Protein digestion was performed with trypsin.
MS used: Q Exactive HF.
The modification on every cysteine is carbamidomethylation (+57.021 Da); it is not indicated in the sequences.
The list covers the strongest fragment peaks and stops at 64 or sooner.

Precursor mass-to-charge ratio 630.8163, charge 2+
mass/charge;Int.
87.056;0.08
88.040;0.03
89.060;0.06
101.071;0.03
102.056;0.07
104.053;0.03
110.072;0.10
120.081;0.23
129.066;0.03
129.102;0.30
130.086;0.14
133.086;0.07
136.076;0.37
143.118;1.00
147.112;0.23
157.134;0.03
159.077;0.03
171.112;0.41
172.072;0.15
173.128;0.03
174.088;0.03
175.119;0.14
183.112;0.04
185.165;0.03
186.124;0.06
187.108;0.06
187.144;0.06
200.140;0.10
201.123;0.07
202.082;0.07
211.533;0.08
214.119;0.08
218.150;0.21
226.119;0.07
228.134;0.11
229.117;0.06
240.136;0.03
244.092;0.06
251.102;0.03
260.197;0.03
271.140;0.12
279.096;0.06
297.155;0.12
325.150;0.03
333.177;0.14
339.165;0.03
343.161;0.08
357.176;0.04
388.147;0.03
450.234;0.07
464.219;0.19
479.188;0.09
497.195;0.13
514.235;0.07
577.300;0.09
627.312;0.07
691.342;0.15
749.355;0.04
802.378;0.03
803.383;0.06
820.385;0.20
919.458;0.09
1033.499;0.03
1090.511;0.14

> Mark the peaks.
87.056 (immonium N); 88.040 (immonium D); 102.056 (immonium E); 104.053 (immonium M); 129.102 (y(1)-H2O); 130.086 (y(1)-NH3); 143.118 (a(2)); 147.112 (y(1)); 171.112 (b(2)); 172.072 (internal-GN); 186.124 (internal-NV-CO); 200.140 (a(3)); 201.123 (y(2)-NH3); 214.119 (internal-NV); 218.150 (y(2)); 228.134 (b(3)); 229.117 (internal-VE); 244.092 (internal-EN); 271.140 (internal-VGN); 325.150 (b(4)-NH3); 333.177 (y(3)); 339.165 (internal-ENI-H2O); 343.161 (internal-NVE); 357.176 (internal-ENI); 464.219 (y(4)); 577.300 (y(5)); 691.342 (y(6)); 802.378 (y(7)-H2O); 820.385 (y(7)); 919.458 (y(8)); 1033.499 (y(9)); 1090.511 (y(10))

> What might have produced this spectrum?
AVGNVENIMDAK
Confidence: 0.99

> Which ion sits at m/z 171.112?
Peak at m/z 171.112, assigned b(2): the first 2 residues (AV), charge 1+.

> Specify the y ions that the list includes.
y1, y2, y3, y4, y5, y6, y7, y8, y9 and y10.